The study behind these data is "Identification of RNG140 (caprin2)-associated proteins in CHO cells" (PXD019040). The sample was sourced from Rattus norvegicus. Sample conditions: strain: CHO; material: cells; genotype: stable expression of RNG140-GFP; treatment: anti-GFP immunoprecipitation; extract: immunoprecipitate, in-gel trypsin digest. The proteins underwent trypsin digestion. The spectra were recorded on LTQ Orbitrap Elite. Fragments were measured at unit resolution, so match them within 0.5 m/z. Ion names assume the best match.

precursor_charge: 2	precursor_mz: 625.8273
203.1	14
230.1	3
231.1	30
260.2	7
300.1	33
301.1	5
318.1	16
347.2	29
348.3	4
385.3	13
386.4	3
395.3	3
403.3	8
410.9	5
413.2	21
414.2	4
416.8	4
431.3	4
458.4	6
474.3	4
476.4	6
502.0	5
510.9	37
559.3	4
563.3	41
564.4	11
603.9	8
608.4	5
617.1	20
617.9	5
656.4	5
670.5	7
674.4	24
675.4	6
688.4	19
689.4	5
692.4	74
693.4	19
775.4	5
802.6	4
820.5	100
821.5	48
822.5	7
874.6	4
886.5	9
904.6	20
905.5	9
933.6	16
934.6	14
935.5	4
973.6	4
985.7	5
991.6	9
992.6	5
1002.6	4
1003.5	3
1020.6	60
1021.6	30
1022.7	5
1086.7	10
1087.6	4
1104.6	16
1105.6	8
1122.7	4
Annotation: 820.5 -> y7; 692.4 -> y6; 1020.6 -> y9; 821.5 -> y7 isotope; 563.3 -> y5; 510.9 -> y9^2; 300.1 -> b3-18; 1021.6 -> y9 isotope; 231.1 -> b2; 347.2 -> y3; 674.4 -> y6-18; 413.2 -> b4-18; 617.1 -> precursor-18^2; 904.6 -> b8; 688.4 -> b6; 693.4 -> y6 isotope; 1104.6 -> b10; 933.6 -> y8; 318.1 -> b3; 203.1 -> a2; 564.4 -> y5 isotope; 1086.7 -> b10-18; 991.6 -> b9; 905.5 -> b8 isotope; 886.5 -> b8-18; 1105.6 -> b10 isotope; 403.3 -> a4; 260.2 -> y2; 670.5 -> b6-18; 476.4 -> y4; 410.9 -> y7^2; 689.4 -> b6 isotope; 992.6 -> b9 isotope; 775.4 -> b7; 973.6 -> b9-18; 559.3 -> b5; 1002.6 -> y9-18; 431.3 -> b4
First choice: TESIKESESLK
Probability correct: 99%
Close rivals: nothing close
Modifications: none
Elemental formula: C52H91N13O22
Theoretical neutral mass: 1249.6402 Da
Intensity explained: 85%
Organism: Rattus norvegicus
Neutral mass: 1249.640 Da
Residues the ladder does not order: T1-E2